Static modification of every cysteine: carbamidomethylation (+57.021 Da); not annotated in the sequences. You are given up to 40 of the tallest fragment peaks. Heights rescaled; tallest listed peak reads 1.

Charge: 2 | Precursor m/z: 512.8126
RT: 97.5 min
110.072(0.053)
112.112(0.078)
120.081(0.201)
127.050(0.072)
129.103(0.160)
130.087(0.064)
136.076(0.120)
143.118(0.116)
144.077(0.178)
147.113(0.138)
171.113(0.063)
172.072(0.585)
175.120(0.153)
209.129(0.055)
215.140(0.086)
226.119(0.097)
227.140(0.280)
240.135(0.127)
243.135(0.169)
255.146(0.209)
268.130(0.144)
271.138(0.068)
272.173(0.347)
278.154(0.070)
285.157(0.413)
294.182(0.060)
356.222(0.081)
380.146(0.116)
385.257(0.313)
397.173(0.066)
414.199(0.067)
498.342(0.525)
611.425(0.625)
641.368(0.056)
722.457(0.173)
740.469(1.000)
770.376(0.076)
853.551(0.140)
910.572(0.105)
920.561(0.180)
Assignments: int(GL-CO) 143.118; a2 144.077; int(GL) 171.113; b2 172.072; y1 175.120; int(LE-CO) 215.140; int(LE) 243.135; y2-NH3 255.146; b3-NH3 268.130; y2 272.173; b3 285.157; int(LEL) 356.222; y3 385.257; b4-NH3 397.173; b4 414.199; y4 498.342; y5 611.425; y6-H2O 722.457; y6 740.469; y7 853.551; y8 910.572
Possible peptides:
1. NGLELLLPR, near certain
Backbone bonds with an ion: 8 of 8
Protein match: Adenylosuccinate lyase (A0A8R1WLQ0)
Position in protein: 131-139
Observed mass: 1023.611 Da

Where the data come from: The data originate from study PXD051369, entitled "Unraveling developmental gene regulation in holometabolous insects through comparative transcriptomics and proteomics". Source organism: Bombyx mori. Digestion of the proteins employed trypsin. The fragmentation method was HCD, and the measurements were made on Orbitrap Exploris 480.